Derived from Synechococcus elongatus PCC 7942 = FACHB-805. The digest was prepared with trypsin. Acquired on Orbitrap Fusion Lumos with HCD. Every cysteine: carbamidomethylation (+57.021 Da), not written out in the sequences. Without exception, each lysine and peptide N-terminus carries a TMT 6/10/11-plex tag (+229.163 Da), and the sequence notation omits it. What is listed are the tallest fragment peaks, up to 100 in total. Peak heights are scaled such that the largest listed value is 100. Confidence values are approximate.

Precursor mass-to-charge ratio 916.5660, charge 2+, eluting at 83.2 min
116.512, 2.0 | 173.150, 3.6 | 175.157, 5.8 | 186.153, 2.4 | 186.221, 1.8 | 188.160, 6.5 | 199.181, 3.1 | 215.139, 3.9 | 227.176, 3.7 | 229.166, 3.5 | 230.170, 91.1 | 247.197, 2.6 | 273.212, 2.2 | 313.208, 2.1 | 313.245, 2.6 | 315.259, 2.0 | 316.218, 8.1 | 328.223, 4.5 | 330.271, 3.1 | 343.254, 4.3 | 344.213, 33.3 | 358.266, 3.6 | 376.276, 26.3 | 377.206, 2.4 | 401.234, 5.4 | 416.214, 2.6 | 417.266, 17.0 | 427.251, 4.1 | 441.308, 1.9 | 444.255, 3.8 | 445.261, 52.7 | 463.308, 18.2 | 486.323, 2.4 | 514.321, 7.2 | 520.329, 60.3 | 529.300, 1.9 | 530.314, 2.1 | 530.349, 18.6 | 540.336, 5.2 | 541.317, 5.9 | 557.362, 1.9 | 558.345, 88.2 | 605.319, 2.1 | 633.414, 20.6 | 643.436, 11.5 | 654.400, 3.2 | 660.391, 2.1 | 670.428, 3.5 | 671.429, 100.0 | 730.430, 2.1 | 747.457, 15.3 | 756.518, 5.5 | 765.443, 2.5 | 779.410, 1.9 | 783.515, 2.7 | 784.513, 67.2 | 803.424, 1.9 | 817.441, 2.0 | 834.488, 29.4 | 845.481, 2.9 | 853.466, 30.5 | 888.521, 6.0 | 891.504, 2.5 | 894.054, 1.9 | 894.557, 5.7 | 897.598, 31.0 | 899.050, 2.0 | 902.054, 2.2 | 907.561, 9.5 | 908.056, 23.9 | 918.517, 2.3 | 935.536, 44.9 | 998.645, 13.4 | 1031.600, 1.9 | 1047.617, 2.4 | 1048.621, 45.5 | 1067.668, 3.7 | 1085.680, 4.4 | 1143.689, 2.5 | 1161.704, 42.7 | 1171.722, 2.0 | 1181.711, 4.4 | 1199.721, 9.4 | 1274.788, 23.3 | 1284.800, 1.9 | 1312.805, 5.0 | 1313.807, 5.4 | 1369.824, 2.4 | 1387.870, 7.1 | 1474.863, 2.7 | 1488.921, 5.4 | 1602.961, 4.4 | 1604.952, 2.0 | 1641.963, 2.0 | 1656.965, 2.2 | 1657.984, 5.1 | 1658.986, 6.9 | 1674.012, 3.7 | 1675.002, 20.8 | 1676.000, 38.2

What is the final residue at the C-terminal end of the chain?
Lysine, K.

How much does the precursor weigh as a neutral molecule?
With 1.00728 as the proton mass, (m/z − 1.00728) × 2 = 1831.117 Da.

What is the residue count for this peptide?
A total of 13 residues.

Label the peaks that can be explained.
b4 671.429; whole tag 230.170; b3 558.345; b5 784.513; y3 520.329; b2 445.261; y8 1048.621; y7 935.536; y9 1161.704; b1 344.213; b6 897.598; y6 834.488; y1 376.276; precursor-NH3²⁺ 908.056; y10 1274.788; y4 633.414; a3 530.349; y2 463.308; a2 417.266; y5 747.457; b7 998.645; a4 643.436; precursor-H2O²⁺ 907.561; b9 1199.721; a1 316.218; y11 1387.870; b3-NH3 541.317; a5 756.518; b10+i 1313.807; y12 1488.921; b3-H2O 540.336; b10 1312.805; int(TLI) 328.223; b8 1085.680; b9-H2O 1181.711; b2-H2O 427.251; int(TL) 215.139; b8-H2O 1067.668; int(LI) 227.176; y1-H2O 358.266; b4-NH3 654.400; int(LI-CO) 199.181; int(LTSN) 416.214; y9-H2O 1143.689; b11 1369.824; y7-NH3 918.517; y5-NH3 730.430; a9 1171.722; y8-NH3 1031.600; int(TLII) 441.308; a10 1284.800

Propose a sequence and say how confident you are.
NTLIILTSNIGSK
How sure: 99%
Not ruled out: none